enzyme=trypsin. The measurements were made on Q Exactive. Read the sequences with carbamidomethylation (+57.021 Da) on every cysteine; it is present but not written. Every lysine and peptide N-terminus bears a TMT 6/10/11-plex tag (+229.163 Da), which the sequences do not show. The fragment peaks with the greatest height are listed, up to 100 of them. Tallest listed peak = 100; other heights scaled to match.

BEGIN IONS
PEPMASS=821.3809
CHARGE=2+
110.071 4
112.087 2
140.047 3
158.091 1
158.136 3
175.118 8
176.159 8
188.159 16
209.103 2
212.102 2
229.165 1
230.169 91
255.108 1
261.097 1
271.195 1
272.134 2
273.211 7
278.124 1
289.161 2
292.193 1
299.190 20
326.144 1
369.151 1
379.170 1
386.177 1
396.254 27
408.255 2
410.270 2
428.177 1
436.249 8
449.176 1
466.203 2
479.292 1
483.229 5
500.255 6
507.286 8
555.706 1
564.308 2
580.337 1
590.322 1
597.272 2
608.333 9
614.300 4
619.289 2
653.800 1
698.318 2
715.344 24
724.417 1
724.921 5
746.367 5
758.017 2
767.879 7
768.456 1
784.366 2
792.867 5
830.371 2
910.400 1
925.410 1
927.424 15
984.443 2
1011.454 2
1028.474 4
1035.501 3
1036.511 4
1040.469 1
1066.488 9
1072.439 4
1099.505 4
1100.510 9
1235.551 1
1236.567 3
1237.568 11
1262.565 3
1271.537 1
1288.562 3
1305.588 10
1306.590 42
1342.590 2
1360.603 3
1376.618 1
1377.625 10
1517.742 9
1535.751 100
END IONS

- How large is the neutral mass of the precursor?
  From (m/z − 1.00728) × 2 we get 1640.747 Da.

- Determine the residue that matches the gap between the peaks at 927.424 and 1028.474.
  The separation is 101.050, consistent with threonine (T) at residue mass 101.048.

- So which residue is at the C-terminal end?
  Arginine, symbol R.

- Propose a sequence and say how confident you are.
  CH[+15.9949]ATPDTNPNNR [0.85]

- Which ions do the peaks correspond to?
  110.071: Imm-H
112.087: Imm-R-NH3
158.091: y1-NH3
175.118: y1
230.169: whole tag
272.134: y2-NH3
289.161: y2
386.177: y3-NH3
483.229: y4-NH3
500.255: y4
597.272: y5-NH3
614.300: b3
698.318: y6-NH3
715.344: b4
830.371: y7
910.400: y8-NH3
927.424: b6
1011.454: y9-NH3
1028.474: b7
1099.505: y10
1235.551: y11-NH3

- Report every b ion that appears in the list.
  b3, b4, b6 and b7.

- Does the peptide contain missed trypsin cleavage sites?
  None present.